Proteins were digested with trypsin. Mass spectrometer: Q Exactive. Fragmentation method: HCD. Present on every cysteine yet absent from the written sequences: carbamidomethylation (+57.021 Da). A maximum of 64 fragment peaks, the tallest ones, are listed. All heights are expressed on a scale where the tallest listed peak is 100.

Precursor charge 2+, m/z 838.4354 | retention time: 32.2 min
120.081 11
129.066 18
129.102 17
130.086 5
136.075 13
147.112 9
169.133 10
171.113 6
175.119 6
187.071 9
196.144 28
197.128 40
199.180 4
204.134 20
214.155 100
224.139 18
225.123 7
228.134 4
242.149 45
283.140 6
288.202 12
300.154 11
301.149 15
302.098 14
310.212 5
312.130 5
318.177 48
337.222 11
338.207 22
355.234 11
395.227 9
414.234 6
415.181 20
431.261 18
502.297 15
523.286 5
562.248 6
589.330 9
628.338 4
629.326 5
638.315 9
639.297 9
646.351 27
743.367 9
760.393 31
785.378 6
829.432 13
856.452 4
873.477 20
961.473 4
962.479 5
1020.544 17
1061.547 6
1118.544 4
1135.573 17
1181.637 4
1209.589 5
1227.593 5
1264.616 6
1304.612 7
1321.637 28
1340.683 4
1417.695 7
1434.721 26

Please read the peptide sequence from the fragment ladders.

The 2+ precursor at m/z 838.4354 corresponds to a neutral mass of 1674.856 Da.

Beginning at water plus a proton (19.018), read the y ions from the C-terminus:
y1 147.112: +128.094 = K
y2 204.134: +57.022 = G
y3 318.177: +114.043 = N
y4 431.261: +113.084 = L/I
y5 502.297: +71.036 = A
y6 589.330: +87.033 = S
y7 646.351: +57.021 = G
y8 760.393: +114.042 = N
y9 873.477: +113.084 = L/I
y10 1020.544: +147.067 = F
y11 1135.573: +115.029 = D
y12 1264.616: +129.043 = E
y13 1321.637: +57.021 = G
y14 1434.721: +113.084 = L/I
Beyond the last y ion, up to the whole peptide (MH+): 241.14 = a gap, perhaps L/I + Q

Take a proton (1.007) as the start and read the b series from the N-terminus:
b2 242.149: +241.142 = a gap, perhaps L/I + Q
b3 355.234: +113.085 = L/I

That gives [gap 241.142]LGEDFLNGSALNGK; these steps do not settle the rest. Mass does not tell L from I, so L stands for either.

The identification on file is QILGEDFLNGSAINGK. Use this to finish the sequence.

241.142: QI, 241.143 by calculation
Total: 1674.858 Da calculated, 1674.856 Da from the precursor.

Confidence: very strong, 99%
Peak identities:
- 120.081: F immonium
- 129.102: y1-18
- 130.086: y1-17
- 147.112: y1
- 171.113: internal LG
- 187.071: internal GE
- 204.134: y2
- 214.155: a2
- 224.139: b2-18
- 225.123: b2-17
- 228.134: internal LN
- 242.149: b2
- 300.154: internal LGE
- 301.149: y3-17
- 302.098: internal GED
- 318.177: y3
- 337.222: b3-18
- 338.207: b3-17
- 355.234: b3
- 395.227: b4-17
- 414.234: y4-17
- 415.181: internal LGED
- 431.261: y4
- 502.297: y5
- 523.286: b5-18
- 589.330: y6
- 628.338: y7-18
- 629.326: y7-17
- 638.315: b6-18
- 639.297: b6-17
- 646.351: y7
- 743.367: y8-17
- 760.393: y8
- 785.378: b7-18
- 829.432: precursor-18^2+
- 856.452: y9-17
- 873.477: y9
- 1020.544: y10
- 1118.544: y11-17
- 1135.573: y11
- 1227.593: b12-18
- 1264.616: y12
- 1304.612: y13-17
- 1321.637: y13
- 1340.683: b13-18
- 1417.695: y14-17
- 1434.721: y14